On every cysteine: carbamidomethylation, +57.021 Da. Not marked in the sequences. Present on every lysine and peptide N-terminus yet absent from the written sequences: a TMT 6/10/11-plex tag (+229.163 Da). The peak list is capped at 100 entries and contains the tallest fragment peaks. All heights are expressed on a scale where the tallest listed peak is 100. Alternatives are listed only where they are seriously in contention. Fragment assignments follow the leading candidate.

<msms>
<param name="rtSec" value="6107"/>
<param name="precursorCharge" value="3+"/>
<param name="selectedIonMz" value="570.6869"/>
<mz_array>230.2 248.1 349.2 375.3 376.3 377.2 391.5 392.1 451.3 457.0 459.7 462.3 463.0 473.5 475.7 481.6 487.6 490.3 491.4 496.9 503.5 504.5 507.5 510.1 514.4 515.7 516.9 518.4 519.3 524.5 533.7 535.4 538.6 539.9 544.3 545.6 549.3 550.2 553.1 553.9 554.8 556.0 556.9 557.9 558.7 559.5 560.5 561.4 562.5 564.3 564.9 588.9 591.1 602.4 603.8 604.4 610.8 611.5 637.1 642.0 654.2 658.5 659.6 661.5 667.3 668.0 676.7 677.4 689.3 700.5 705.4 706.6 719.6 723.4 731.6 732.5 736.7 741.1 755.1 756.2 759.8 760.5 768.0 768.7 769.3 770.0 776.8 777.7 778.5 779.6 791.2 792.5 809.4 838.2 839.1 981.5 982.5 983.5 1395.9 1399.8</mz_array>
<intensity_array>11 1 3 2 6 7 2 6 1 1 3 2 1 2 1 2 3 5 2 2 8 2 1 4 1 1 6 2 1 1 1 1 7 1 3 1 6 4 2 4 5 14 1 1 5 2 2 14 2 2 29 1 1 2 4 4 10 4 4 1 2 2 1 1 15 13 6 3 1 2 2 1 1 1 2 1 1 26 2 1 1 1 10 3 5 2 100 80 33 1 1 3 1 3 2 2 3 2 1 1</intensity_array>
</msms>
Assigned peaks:
mz,ion
376.3,y1+
561.4,y3+
459.7,y4++
503.5,y5++
553.9,y6++
610.8,y7++
667.3,y8++
377.2,b1+
490.3,b2+
604.4,b3+
792.5,b5+
603.8,b7++
668.0,b8++
544.3,y3-NH3+
349.2,a1+
564.9,parent-H2O+++
562.5,y3+ iso1
Interpretation: FINTSKGQK
Reliability: 0.99
Modifications: only the fixed ones; Molecular formula: C69[13C]12H135N16[15N]3O20; Error: -3.3 ppm; Share of listed intensity explained: 23%; Backbone bonds with an ion: 8 of 8; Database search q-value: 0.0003; Precursor neutral mass: 1709.039 Da; Residues the ladder does not order: none

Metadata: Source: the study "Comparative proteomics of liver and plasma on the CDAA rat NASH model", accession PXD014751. Sample from Rattus norvegicus. Experimental condition: strain: Han Wistar (RjHan:WI); time: 12 weeks on diet; diet: CDAA and CSAA animals mixed in one TMT plex. The protease used was trypsin. Setup: Orbitrap Fusion Lumos, CID. MS2 resolution: low (0.5 m/z tolerance).